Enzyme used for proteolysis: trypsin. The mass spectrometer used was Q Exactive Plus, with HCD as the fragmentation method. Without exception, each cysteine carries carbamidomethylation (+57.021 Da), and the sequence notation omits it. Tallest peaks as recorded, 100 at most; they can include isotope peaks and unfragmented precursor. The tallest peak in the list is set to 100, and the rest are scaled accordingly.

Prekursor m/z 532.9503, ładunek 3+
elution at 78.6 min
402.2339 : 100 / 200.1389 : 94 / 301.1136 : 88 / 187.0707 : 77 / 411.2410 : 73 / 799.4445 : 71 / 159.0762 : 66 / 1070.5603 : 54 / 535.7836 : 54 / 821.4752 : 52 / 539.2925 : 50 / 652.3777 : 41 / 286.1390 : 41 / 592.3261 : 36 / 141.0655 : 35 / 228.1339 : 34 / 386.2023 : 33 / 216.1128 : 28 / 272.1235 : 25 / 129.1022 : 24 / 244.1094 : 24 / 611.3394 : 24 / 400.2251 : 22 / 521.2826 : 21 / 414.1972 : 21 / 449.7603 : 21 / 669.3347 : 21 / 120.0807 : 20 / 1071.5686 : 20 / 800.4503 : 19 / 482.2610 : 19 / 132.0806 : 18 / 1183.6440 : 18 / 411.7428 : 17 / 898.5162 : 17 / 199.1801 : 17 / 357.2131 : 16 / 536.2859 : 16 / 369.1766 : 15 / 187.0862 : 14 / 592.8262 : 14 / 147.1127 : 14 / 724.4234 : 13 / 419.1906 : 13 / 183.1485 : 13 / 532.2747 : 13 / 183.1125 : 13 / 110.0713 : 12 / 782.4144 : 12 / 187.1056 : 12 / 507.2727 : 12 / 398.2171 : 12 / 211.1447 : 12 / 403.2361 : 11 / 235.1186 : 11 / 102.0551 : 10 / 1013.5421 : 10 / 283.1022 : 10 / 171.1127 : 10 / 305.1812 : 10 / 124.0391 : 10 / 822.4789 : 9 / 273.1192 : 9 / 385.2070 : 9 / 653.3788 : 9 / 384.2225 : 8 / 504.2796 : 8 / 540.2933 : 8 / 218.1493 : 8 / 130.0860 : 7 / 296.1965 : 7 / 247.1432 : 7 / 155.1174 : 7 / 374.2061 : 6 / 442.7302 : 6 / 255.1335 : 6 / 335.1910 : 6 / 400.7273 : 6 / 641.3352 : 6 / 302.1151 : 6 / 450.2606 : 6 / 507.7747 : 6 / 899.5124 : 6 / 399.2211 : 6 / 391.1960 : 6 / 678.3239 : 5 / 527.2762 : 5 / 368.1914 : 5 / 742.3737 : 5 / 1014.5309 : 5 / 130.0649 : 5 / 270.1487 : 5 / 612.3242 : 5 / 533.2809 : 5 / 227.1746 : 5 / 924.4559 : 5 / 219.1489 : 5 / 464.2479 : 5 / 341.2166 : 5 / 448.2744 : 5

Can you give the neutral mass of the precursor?
First m/z − 1.00728, then × 3: 1595.829 Da.

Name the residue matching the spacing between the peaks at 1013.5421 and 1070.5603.
It works out to 57.0182, which fits glycine (G) (residue mass 57.0215).

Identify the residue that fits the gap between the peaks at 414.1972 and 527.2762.
Taking the difference yields 113.0790, in agreement with leucine or isoleucine (L/I), residue mass 113.0841.

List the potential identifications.
GENIIGDVFIHPSAK 0.99

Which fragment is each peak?
402.2339 → y(4)
200.1389 → y(2)-H2O
301.1136 → b(3)
187.0707 → b(2)
799.4445 → y(7)
159.0762 → a(2)
1070.5603 → y(10)
535.7836 → y(10) 2+
539.2925 → y(5)
652.3777 → y(6)
286.1390 → internal-IGD
592.3261 → y(11) 2+
228.1339 → internal-NI
386.2023 → a(4)
272.1235 → internal-GDV
129.1022 → y(1)-H2O
400.2251 → y(7) 2+
521.2826 → y(5)-H2O
414.1972 → b(4)
449.7603 → y(8) 2+
120.0807 → Imm-F
1071.5686 → y(10) 13C
800.4503 → y(7) 13C
1183.6440 → y(11)
898.5162 → y(8)
199.1801 → internal-II-CO
536.2859 → y(10) 2+ 13C
592.8262 → y(11) 2+ 13C
147.1127 → y(1)
419.1906 → internal-GDVF
110.0713 → Imm-H
782.4144 → y(7)-NH3
507.2727 → y(9) 2+
398.2171 → internal-FIH
403.2361 → y(4) 13C
235.1186 → internal-HP
102.0551 → Imm-E
1013.5421 → y(9)
283.1022 → b(3)-H2O
171.1127 → internal-IG
305.1812 → y(3)
273.1192 → a(3)
385.2070 → y(4)-NH3
653.3788 → y(6) 13C
384.2225 → y(4)-H2O
540.2933 → y(5) 13C
218.1493 → y(2)
130.0860 → y(1)-NH3
247.1432 → internal-VF
400.7273 → y(7) 2+ 13C
302.1151 → b(3) 13C
450.2606 → y(8) 2+ 13C
507.7747 → y(9) 2+ 13C
899.5124 → y(8) 13C
399.2211 → internal-IIGD
527.2762 → b(5)
270.1487 → y(5) 2+
227.1746 → internal-II
219.1489 → internal-VF-CO
341.2166 → internal-NII

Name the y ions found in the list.
y1, y2, y3, y4, y5, y6, y7, y8, y9, y10 and y11.

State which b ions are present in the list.
b2, b3, b4 and b5.